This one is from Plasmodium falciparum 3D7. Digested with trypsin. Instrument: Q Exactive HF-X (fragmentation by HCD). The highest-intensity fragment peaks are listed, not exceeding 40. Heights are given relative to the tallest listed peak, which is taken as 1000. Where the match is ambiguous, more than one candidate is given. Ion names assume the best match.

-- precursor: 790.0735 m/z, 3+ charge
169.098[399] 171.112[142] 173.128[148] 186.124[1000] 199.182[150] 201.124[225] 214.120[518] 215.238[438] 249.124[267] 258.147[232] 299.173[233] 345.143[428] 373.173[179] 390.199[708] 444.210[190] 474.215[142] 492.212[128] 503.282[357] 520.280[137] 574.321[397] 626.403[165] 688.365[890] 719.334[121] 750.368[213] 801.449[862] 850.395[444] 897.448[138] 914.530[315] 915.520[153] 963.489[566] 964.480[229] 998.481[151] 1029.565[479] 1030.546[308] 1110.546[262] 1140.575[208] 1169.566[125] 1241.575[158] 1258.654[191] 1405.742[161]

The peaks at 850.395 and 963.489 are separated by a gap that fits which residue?
The peaks are 113.094 apart, matching leucine or isoleucine (L/I) with residue mass 113.084.

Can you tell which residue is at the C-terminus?
That is lysine (K).

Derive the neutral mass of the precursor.
2367.199 Da. Working: subtract the proton mass 1.00728 from the m/z, then multiply by 3.

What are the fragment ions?
| m/z | ion |
|---|---|
| 186.12 | a2 |
| 688.37 | y6 |
| 801.45 | y7 |
| 390.20 | y3 |
| 963.49 | b8 |
| 214.12 | b2 |
| 1029.57 | y9 |
| 850.40 | b7 |
| 345.14 | internal TQD |
| 574.32 | y5 |
| 503.28 | y4 |
| 914.53 | y8 |
| 249.12 | internal FT |
| 1110.55 | b9 |
| 299.17 | internal INA |
| 258.15 | y2-H2O |
| 201.12 | internal VT |
| 1140.58 | y10-NH3 |
| 1258.65 | y11 |
| 444.21 | b4 |
| 373.17 | y3-NH3 |
| 1405.74 | y12 |
| 173.13 | internal VT-CO |
| 520.28 | internal KDYI |
| 492.21 | internal FTQD |
| 719.33 | b12-NH3^2+ |

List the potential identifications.
NVTEKDYIFTQDLINAINEK
Assignment confidence: 99%

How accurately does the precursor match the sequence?
Theoretical m/z = 790.0725, thus error = +1.2 ppm.

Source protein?
Isocitrate dehydrogenase [NADP] (PF3D7_1345700, Q8I6T2), residues 413 to 432.